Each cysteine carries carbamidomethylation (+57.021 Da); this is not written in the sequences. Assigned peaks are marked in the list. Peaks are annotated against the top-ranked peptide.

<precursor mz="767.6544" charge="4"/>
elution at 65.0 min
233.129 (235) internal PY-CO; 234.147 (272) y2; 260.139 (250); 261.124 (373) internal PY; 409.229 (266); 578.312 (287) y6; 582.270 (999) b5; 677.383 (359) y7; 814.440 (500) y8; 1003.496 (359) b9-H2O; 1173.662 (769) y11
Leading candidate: IAMHEPLQTWQDAPYIFIVHVGISSSK
Estimated confidence: 60%
Precursor neutral mass: 3066.588 Da

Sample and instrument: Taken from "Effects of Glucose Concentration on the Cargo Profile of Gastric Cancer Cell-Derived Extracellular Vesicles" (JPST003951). Source species: Mus musculus. The study asks how glucose availability shapes the cargo of extracellular vesicles released by gastric cancer cells. GAN-KP mouse gastric cancer cells were cultured in normal glucose, high glucose or long-term high glucose (a model of chronic diabetes), and EVs from the conditioned media were profiled by proteomics and transcriptomics. Experimental condition: strain: GAN-KP gastric cancer cells; material: extracellular vesicles from conditioned medium. The peptides result from digestion with trypsin. MS used: Q Exactive.